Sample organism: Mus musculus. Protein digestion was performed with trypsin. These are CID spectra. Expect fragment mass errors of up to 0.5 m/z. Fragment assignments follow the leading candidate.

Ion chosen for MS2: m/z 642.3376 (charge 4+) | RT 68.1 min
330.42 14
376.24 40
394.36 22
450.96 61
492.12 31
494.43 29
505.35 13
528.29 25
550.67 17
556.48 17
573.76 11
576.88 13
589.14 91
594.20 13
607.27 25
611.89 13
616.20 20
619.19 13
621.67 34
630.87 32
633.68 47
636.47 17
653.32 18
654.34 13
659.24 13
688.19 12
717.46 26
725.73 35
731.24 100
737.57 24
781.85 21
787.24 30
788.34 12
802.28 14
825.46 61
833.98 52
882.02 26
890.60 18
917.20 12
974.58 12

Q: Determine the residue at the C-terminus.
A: Lysine, written K.

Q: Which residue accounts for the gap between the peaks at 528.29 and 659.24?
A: Difference 130.95, in line with methionine (M) (residue mass 131.04).

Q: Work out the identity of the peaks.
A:
y1: 376.24
y2: 505.35
y3: 619.19
y8²⁺: 725.73
y10²⁺: 833.98
y10³⁺: 556.48
y11²⁺: 890.60
y11³⁺: 594.20
b3: 528.29
b4: 659.24
b5: 787.24
b6²⁺: 450.96
b9²⁺: 737.57
b10²⁺: 802.28
b12²⁺: 917.20
b13²⁺: 974.58
b5 M+1: 788.34

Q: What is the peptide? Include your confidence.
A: [TMT6plex]-VQAMQISEK[TMT6plex]EDDDNEK[TMT6plex]
ID confidence: 0.99

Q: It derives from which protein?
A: Protein CDV3 (Cdv3, Q4VAA2), residues 125 to 140.

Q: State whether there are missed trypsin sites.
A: Missed after K9; count 1.

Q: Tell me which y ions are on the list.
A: y1, y2, y3, y8, y10 and y11.